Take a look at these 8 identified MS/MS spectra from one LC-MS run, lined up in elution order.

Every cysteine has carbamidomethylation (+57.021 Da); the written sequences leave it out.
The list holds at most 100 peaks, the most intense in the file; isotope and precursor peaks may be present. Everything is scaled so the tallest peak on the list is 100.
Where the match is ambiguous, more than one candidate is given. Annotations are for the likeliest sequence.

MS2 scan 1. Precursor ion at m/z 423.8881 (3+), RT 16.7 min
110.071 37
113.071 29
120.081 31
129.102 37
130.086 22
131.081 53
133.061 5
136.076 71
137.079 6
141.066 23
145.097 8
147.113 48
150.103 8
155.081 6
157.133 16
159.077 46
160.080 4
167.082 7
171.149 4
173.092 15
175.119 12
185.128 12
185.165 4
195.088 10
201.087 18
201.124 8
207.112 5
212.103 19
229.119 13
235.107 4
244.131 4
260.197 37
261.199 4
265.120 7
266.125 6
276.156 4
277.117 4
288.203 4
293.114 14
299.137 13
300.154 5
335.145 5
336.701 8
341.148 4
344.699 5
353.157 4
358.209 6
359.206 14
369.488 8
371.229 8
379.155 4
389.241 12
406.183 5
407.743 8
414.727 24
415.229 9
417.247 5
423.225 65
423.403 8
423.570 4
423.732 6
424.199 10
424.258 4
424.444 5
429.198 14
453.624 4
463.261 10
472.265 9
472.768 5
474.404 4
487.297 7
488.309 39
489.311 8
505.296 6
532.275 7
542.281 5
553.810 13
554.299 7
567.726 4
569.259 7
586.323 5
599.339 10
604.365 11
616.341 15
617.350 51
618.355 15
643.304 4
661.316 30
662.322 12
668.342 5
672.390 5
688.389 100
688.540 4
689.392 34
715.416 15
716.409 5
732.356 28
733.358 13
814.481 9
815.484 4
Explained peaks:
136.076: Imm-Y
137.079: Imm-Y 13C
175.119: y1
299.137: a2
358.209: y6^2
359.206: y3
407.743: y7^2
463.261: y8-18^2
472.265: y8^2
472.768: y8^2 13C
487.297: y4
616.341: y5
715.416: y6
814.481: y7
815.484: y7 13C
Suggested sequence: YYEVVEKPSR 0.99

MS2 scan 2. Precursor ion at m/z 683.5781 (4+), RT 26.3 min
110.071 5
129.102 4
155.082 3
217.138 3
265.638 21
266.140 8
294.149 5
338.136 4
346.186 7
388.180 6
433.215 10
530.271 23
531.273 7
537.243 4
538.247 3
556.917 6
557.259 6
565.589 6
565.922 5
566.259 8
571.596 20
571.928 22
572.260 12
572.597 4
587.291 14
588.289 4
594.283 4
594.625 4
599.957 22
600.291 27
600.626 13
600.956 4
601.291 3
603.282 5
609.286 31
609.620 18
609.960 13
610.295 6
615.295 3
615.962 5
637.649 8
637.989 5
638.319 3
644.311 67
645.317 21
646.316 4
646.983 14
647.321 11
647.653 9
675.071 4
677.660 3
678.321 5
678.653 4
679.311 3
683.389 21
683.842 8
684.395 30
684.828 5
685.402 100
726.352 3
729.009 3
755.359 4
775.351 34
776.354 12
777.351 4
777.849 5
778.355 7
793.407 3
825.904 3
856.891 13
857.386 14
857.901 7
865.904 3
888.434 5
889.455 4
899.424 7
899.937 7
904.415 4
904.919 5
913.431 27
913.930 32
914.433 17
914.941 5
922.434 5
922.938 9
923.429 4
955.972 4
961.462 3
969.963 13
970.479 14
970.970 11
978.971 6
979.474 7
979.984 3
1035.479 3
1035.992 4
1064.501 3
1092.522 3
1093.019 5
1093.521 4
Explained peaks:
110.071: Imm-H
155.082: internal-GP
265.638: y6^2
266.140: y6^2 13C
294.149: y7^2
338.136: b3-18
346.186: y4
388.180: y9^2
433.215: y5
530.271: y6
531.273: y6 13C
587.291: y7
615.295: b17^3
644.311: y8
645.317: y8 13C
646.316: y8 13C2
679.311: precursor-17^4
775.351: y9
776.354: y9 13C
777.351: y9 13C2
777.849: b14-18^2
778.355: b14-17^2
856.891: b16-18^2
857.386: b16-18^2 13C
865.904: b16^2
888.434: y10
913.431: b17-18^2
913.930: b17-18^2 13C
914.433: b17-18^2 13C2
914.941: b17-18^2 13C3
922.434: b17^2
922.938: b17^2 13C
969.963: b18-18^2
970.479: b18-17^2
978.971: b18^2
979.474: b18^2 13C
979.984: b18^2 13C2
1035.479: b19-18^2
1064.501: b20-17^2
1092.522: b21-18^2
1093.019: b21-17^2
1093.521: b21-17^2 13C
Suggested sequence: EPELSHSGSERPEHTGLLMGGPSGGGR 0.90

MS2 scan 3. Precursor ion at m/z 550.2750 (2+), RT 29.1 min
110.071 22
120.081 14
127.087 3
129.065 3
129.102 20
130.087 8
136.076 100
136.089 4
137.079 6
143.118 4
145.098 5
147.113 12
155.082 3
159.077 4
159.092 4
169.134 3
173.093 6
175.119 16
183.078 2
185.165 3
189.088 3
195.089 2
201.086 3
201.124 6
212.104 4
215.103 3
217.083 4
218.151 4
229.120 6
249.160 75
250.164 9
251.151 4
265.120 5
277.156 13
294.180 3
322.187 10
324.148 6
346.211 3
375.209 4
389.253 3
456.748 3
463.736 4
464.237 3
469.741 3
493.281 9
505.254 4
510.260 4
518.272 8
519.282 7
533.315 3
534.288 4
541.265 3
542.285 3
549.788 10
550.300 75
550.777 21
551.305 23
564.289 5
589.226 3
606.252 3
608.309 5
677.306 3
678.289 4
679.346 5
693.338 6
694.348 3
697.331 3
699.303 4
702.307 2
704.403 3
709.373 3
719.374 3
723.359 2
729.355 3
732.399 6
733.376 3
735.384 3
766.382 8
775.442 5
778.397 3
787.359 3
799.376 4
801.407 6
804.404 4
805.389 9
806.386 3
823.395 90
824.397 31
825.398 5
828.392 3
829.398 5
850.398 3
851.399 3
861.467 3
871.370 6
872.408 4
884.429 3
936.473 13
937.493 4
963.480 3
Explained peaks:
120.081: Imm-F
129.102: y1-18
130.087: y1-17
136.076: Imm-Y
137.079: Imm-Y 13C
147.113: y1
159.077: internal-SA
201.124: y2-17
218.151: y2
249.160: a2
250.164: a2 13C
277.156: b2
346.211: y3
493.281: y4
541.265: precursor-18^2
608.309: y5
679.346: y6
766.382: y7
805.389: y8-18
806.386: y8-18 13C
823.395: y8
824.397: y8 13C
825.398: y8 13C2
936.473: y9
Suggested sequence: YLGSADFQAK 0.99

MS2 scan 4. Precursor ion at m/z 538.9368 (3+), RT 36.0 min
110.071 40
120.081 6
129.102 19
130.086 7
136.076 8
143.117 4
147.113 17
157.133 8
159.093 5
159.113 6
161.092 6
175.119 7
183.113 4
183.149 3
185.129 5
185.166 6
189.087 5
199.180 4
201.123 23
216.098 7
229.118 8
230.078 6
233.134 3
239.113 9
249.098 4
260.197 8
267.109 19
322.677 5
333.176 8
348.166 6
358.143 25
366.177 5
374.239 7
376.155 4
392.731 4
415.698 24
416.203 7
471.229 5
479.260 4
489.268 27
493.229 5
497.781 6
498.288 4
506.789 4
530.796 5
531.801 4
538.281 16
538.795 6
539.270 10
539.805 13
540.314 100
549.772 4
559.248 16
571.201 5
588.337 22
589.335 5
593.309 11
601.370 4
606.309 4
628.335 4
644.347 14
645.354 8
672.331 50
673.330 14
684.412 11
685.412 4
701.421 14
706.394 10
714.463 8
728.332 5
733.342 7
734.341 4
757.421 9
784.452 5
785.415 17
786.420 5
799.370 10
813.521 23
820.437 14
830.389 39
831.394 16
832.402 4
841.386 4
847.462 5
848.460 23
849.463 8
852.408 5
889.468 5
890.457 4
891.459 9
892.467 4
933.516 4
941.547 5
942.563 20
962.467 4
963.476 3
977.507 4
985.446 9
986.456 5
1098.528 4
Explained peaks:
110.071: Imm-H
159.093: Imm-W
161.092: a2
175.119: y1
189.087: b2
493.229: y8^2
549.772: y9^2
606.309: y10^2
728.332: y6
799.370: y7
985.446: y8
986.456: y8 13C
1098.528: y9
Suggested sequence: TSSQLLWADAHTER 0.90
Further peaks fit a co-eluting peptide: SRDEALLPNDDELK, charge 3, m/z 538.94; its peaks: y1 147.113, y2 260.197, b5 559.248, b6 672.331, b7 785.415, y7 830.389

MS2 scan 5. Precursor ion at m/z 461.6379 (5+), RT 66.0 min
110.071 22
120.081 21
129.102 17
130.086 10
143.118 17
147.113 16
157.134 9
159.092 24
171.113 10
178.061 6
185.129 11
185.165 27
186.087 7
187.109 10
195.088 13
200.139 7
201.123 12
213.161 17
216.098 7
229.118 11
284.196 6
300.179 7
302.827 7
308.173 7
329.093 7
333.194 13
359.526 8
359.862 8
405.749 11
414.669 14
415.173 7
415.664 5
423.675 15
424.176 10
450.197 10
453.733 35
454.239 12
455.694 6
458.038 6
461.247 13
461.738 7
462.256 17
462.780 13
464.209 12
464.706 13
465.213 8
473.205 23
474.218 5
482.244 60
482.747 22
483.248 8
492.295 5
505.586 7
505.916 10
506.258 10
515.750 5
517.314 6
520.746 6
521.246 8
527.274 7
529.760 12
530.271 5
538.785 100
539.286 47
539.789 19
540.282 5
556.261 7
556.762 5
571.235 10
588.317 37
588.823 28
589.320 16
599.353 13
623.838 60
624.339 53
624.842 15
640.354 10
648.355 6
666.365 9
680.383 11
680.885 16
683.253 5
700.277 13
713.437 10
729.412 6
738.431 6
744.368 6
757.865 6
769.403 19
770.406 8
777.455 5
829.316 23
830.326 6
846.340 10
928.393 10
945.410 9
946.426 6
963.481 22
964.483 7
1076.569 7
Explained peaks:
110.071: Imm-H
129.102: y1-18
130.086: y1-17
143.118: internal-AV-28
147.113: y1
157.134: internal-LA-28
159.092: Imm-W
171.113: internal-AV
185.129: internal-LA
185.165: internal-VL-28
186.087: b2
195.088: internal-GH
201.123: internal-EV-28
213.161: internal-VL
229.118: internal-EV
284.196: internal-VLA
302.827: y7^3
308.173: internal-LGH
329.093: b3-17
333.194: y2
359.526: y9^3
359.862: y9^3 13C
414.669: b7-18^2
415.173: b7-18^2 13C
423.675: b7^2
424.176: b7^2 13C
453.733: y7^2
454.239: y7^2 13C
458.038: precursor-18^5
464.209: b8-18^2
464.706: b8-18^2 13C
473.205: b8^2
474.218: b4
482.244: y8^2
482.747: y8^2 13C
483.248: y8^2 13C2
520.746: b9-18^2
521.246: b9-17^2
527.274: y4
529.760: b9^2
530.271: y9-17^2
538.785: y9^2
539.286: y9^2 13C
539.789: y9^2 13C2
556.261: b10-18^2
556.762: b10-18^2 13C
571.235: b5-17
588.317: y10^2
588.823: y10^2 13C
589.320: y10^2 13C2
623.838: y11^2
624.339: y11^2 13C
624.842: y11^2 13C2
640.354: y5
680.383: y12^2
680.885: y12^2 13C
700.277: b6-17
769.403: y6
770.406: y6 13C
829.316: b7-17
830.326: b7-17 13C
846.340: b7
928.393: b8-17
945.410: b8
963.481: y8
964.483: y8 13C
1076.569: y9
Suggested sequence: QGCKNEEVLAVLGHELGHWK 0.99

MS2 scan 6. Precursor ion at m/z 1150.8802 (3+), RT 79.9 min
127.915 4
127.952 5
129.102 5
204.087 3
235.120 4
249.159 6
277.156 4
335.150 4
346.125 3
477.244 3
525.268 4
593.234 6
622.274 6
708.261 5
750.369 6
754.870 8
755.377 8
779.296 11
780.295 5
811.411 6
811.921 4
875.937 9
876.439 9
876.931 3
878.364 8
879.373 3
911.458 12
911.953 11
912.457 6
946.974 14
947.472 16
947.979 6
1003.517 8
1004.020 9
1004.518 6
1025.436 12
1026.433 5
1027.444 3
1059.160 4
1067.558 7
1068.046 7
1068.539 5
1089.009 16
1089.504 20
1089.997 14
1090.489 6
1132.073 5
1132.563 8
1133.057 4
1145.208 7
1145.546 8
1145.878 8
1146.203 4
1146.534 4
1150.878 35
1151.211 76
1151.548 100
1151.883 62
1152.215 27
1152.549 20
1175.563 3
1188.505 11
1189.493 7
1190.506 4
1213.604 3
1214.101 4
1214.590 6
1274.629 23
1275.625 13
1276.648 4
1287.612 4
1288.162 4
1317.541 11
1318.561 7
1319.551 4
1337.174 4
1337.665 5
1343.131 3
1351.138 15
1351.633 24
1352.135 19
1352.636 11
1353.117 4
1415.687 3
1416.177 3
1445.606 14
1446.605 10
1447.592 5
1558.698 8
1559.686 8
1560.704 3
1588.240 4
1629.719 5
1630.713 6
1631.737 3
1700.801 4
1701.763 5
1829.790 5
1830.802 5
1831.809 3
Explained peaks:
235.120: internal-PH
249.159: a2
277.156: b2
335.150: y2
346.125: y5-17^2
477.244: internal-PHLE
525.268: internal-PQEAV
593.234: y4
622.274: b5
708.261: y5
750.369: b6
754.870: b13^2
755.377: b13^2 13C
779.296: y6
780.295: y6 13C
811.411: b14^2
875.937: b15^2
876.439: b15^2 13C
878.364: y7
879.373: y7 13C
911.458: b16^2
911.953: b16^2 13C
912.457: b16^2 13C2
946.974: b17^2
947.472: b17^2 13C
947.979: b17^2 13C2
1003.517: b18^2
1004.020: b18^2 13C
1004.518: b18^2 13C2
1025.436: y8
1026.433: y8 13C
1027.444: y8 13C2
1067.558: b19^2
1089.009: y18^2
1089.504: y18^2 13C
1089.997: y18^2 13C2
1132.073: b20^2
1145.208: precursor-17^3
1145.546: precursor-17^3 13C
1145.878: precursor-17^3 13C2
1146.203: precursor-17^3 13C3
1150.878: precursor^3
1151.211: precursor^3 13C
1151.548: precursor^3 13C2
1151.883: precursor^3 13C3
1175.563: b10
1188.505: y9
1213.604: b21^2
1214.101: b21^2 13C
1274.629: b11
1275.625: b11 13C
1317.541: y10
1351.138: y23^2
1351.633: y23^2 13C
1352.135: y23^2 13C2
1352.636: y23^2 13C3
1445.606: y11
1446.605: y11 13C
1558.698: y12
1629.719: y13
1630.713: y13 13C
1829.790: y15
1830.802: y15 13C
1831.809: y15 13C2
Suggested sequence: LYSEEKPQEAVPHLEAALQEYFVADEECR 0.99

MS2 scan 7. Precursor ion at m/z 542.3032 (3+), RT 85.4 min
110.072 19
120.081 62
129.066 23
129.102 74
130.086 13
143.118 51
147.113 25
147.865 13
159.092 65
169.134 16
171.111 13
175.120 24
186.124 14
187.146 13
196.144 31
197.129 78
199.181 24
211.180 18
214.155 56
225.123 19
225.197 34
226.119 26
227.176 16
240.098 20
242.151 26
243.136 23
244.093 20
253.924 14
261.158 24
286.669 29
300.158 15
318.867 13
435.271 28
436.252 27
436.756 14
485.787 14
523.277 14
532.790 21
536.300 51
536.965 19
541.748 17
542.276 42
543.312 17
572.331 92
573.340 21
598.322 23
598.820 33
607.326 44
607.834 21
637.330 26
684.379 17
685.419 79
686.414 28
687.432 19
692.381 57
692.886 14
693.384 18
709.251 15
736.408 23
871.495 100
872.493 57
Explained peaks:
110.072: Imm-H
120.081: Imm-F
143.118: internal-IG-28
159.092: Imm-W
171.111: internal-IG
175.120: y1
214.155: a2
225.123: b2-17
242.151: b2
243.136: internal-LE
244.093: internal-EN
286.669: y4^2
300.158: internal-GLE
435.271: y3
436.252: y6^2
436.756: y6^2 13C
485.787: y7^2
536.300: precursor-18^3
572.331: y4
598.322: y9-18^2
598.820: y9-17^2
607.326: y9^2
637.330: b6-18
685.419: y5
692.381: y11^2
692.886: y11^2 13C
693.384: y11^2 13C2
736.408: b7-18
871.495: y6
872.493: y6 13C
Suggested sequence: QIGLENVWLHFIR 0.99

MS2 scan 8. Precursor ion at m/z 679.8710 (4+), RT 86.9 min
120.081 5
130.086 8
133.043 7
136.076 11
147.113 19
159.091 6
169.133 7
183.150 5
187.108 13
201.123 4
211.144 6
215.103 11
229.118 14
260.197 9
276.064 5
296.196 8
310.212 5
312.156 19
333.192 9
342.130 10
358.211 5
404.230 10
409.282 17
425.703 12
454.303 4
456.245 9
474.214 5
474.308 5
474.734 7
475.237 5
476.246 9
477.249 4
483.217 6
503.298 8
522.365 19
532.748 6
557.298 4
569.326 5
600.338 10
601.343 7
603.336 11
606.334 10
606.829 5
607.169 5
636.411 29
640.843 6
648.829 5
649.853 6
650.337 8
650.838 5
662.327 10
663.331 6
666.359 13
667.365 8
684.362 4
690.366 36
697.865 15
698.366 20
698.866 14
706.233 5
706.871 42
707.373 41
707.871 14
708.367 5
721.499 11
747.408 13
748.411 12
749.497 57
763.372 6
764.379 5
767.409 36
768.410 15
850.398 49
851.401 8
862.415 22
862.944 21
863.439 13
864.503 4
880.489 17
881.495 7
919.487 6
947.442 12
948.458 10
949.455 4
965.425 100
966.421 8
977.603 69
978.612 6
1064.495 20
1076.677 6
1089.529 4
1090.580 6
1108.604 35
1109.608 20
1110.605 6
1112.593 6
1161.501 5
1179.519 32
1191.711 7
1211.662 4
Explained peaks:
130.086: y1-17
133.043: Imm-C(cam)
136.076: Imm-Y
147.113: y1
159.091: Imm-W
312.156: internal-PVD
333.192: y2
404.230: y3
503.298: y4
606.334: b10^2
640.843: b11-18^2
649.853: b11^2
666.359: y5
667.365: y5 13C
697.865: b12-18^2
698.366: b12-17^2
698.866: b12-17^2 13C
706.871: b12^2
707.373: b12^2 13C
707.871: b12^2 13C2
708.367: b12^2 13C3
767.409: y6
768.410: y6 13C
880.489: y7
881.495: y7 13C
1108.604: y9
1109.608: y9 13C
1110.605: y9 13C2
1112.593: b9
1211.662: b10
Suggested sequence: YSPHCKLLIVSNPVDILTYVAWK 0.99

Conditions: The sample was taken from Mus musculus. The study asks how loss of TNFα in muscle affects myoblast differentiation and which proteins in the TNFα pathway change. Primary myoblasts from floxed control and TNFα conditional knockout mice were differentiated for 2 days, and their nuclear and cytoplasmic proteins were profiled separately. The sample: material: primary myoblasts; genotype: floxed control (Tnf flox); time: 2 days differentiation; extract: cytoplasmic protein fraction. Proteolytic enzyme: trypsin. Instrument: Orbitrap Exploris 480; fragmentation: HCD.